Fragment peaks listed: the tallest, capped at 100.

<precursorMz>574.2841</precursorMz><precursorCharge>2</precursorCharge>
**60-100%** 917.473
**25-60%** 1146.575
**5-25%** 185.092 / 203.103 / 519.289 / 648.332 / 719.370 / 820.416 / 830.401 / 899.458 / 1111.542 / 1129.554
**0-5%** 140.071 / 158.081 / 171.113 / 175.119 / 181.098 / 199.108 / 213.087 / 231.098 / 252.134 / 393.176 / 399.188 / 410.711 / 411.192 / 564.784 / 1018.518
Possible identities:
#1 ETPTAESKER - 99%
Formula: C46H78N14O20
Error: +1.7 ppm
Explained intensity: 67%
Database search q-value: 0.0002
Species: Homo sapiens
Assignments: y1 = 175.119, y4 = 519.289, y5 = 648.332, y6 = 719.370, y7 = 820.416, y7++ = 410.711, y8 = 917.473, y9 = 1018.518, b2 = 231.098, y8-H2O = 899.458, b2-H2O = 213.087, b4-H2O = 411.192, a2 = 203.103, internal TP-CO = 171.113, internal TP-H2O = 181.098, internal TP = 199.108, internal PTAE = 399.188

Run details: Derived from Homo sapiens. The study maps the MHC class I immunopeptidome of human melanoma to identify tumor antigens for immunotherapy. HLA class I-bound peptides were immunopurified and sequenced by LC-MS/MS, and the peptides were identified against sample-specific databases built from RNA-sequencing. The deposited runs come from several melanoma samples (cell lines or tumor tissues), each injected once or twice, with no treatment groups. Recorded for this sample: extract: MHC class I immunoprecipitated peptides. Proteolytic digestion was not part of the sample preparation. MS instrument: orbitrap.